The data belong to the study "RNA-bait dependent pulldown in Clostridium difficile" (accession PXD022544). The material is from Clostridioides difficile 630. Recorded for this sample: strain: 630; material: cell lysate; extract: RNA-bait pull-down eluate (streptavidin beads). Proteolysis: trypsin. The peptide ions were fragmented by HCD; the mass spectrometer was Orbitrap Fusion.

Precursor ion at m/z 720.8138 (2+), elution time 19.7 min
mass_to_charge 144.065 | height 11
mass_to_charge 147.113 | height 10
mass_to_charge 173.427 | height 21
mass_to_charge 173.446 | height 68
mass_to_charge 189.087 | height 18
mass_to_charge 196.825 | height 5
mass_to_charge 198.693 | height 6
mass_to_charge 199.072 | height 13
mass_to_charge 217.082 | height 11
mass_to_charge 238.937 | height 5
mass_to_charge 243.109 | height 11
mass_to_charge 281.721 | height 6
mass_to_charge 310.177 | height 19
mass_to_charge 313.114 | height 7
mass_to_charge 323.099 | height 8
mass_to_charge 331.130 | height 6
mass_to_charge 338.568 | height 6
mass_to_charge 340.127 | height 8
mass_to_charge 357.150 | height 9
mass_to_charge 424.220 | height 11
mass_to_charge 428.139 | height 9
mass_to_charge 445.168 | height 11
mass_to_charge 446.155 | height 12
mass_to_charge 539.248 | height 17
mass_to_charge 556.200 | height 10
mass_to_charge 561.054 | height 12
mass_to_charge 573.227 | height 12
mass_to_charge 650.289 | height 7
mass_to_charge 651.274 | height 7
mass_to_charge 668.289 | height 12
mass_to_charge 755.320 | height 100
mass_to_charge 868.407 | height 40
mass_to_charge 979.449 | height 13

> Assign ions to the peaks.
- 147.113: y1
- 189.087: a2
- 199.072: b2-18
- 217.082: b2
- 243.109: int. NQ
- 310.177: y2
- 313.114: b3-18
- 357.150: int. NNQ
- 424.220: y3
- 428.139: b4-17
- 445.168: b4
- 446.155: int. SEDN
- 539.248: y4
- 556.200: b5-17
- 573.227: b5
- 668.289: y5
- 755.320: y6
- 868.407: y7

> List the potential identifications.
  DTNNQISEDNYK | 99%

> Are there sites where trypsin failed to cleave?
No, none.

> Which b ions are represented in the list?
b2, b4 and b5.